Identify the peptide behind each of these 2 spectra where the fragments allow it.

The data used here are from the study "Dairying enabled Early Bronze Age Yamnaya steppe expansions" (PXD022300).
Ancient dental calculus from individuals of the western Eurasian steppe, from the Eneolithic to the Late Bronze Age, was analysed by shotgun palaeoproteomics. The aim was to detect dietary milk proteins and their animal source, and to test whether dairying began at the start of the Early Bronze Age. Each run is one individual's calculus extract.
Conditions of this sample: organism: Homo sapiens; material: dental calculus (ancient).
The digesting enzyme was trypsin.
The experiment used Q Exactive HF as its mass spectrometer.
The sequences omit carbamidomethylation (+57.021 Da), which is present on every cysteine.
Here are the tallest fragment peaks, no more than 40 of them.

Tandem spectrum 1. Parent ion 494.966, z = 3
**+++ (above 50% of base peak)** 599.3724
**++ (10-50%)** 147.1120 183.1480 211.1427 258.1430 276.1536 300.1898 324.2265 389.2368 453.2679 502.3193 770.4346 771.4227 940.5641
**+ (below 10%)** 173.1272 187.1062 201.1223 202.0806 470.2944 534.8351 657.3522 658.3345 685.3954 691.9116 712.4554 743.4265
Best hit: VSNIKDLLPLLEK with an M+1 precursor
Reliability: moderate
Other contenders: VSN(deam)IKDLLPLLEK [very weak]
Either deamidation, or the instrument picked a heavier isotope.
Assigned peaks (first sequence): 147.11 [y1], 276.15 [y2], 389.24 [y3], 502.32 [y4], 599.37 [y5], 300.19 [y5(2+)], 712.46 [y6], 940.56 [y8], 534.84 [y9(2+)], 691.91 [y12(2+)], 187.11 [b2], 657.35 [b6], 770.43 [b7], 258.14 [y2-H2O], 183.15 [internal LP-CO], 202.08 [internal SN], 211.14 [internal LP], 324.23 [internal LLP], 453.27 [internal PLLE], 470.29 [internal IKDL]

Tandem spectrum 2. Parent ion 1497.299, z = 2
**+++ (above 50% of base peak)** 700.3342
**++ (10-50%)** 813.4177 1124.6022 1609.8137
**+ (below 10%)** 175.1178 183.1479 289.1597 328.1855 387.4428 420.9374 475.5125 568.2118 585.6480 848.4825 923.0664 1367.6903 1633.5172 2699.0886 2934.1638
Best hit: AVGIDLGTTNSAIAVLEGGEPTIIPNAEGGR with an M+1 precursor
Reliability: weak
Assigned peaks: 175.12 [y1], 289.16 [y3], 700.33 [y7], 813.42 [y8], 1124.60 [y11], 1367.69 [y14], 1609.81 [y16]